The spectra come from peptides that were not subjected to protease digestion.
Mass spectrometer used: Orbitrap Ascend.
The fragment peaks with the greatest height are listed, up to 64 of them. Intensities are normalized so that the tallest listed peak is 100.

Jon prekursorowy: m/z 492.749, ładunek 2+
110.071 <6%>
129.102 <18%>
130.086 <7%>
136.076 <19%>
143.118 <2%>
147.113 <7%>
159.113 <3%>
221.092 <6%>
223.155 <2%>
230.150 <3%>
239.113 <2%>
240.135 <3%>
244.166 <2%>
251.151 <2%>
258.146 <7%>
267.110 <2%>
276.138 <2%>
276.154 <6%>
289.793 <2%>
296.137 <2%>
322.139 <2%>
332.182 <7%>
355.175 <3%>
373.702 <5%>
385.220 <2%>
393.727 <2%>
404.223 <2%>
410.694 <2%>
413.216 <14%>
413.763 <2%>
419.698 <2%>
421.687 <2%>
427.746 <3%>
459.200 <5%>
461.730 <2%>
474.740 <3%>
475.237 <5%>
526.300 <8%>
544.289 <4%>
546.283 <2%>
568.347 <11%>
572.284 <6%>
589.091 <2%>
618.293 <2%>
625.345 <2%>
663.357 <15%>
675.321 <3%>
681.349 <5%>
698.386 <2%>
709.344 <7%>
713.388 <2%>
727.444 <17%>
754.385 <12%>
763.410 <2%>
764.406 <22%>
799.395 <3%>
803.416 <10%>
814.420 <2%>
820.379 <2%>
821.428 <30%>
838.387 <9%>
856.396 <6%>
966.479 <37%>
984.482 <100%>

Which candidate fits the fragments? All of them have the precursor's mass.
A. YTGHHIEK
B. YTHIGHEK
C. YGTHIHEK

Option C: YGTHIHEK. Totals of matched b and y ions: 12 for A, 9 for B and 16 for C.

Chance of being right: 99%
Peak labels:
110.071,Imm-H
129.102,y1-H2O
130.086,y1-NH3
136.076,Imm-Y
147.113,y1
221.092,b2
223.155,internal-HI-CO
239.113,internal-TH
251.151,internal-HI
258.146,y2-H2O
267.110,internal-HE
276.154,y2
296.137,internal-GTH
322.139,b3
332.182,y5++
355.175,b6++
373.702,y6-H2O++
410.694,b7-H2O++
413.216,y3
419.698,b7++
459.200,b4
526.300,y4
544.289,a5
572.284,b5
663.357,y5
681.349,a6
709.344,b6
764.406,y6
803.416,y7-H2O
820.379,b7-H2O
821.428,y7
838.387,b7